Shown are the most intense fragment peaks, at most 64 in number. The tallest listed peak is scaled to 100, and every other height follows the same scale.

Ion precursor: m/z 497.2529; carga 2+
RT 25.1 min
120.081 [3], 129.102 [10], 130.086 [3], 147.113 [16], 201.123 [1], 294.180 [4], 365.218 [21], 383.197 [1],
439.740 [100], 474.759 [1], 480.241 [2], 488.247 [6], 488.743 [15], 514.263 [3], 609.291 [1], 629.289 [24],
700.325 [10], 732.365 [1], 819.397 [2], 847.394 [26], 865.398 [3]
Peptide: DLREDAFK
Confidence: secure
Modifications: none
Calculated monoisotopic mass: 992.4927 Da
Precursor mass error: -1.5 ppm
Intensity explained: 98%
Bonds covered: 7 of 7
Order not fixed by the main ion series: none
Assignments: 120.081 imm F, 129.102 y1-H2O, 130.086 y1-NH3, 147.113 y1, 201.123 a2, 294.180 y2, 365.218 y3, 383.197 y6^2, 439.740 y7^2, 480.241 y4, 488.247 precursor-H2O^2, 488.743 precursor-NH3^2, 514.263 b4, 609.291 y5, 629.289 b5, 700.325 b6, 819.397 a7, 847.394 b7

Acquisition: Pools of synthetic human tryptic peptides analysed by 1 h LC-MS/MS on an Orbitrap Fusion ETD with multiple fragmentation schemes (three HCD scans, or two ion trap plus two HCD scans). Sample details: run type: standard. Peptide fragmentation: HCD. No biological sample was used; the peptides were synthesised.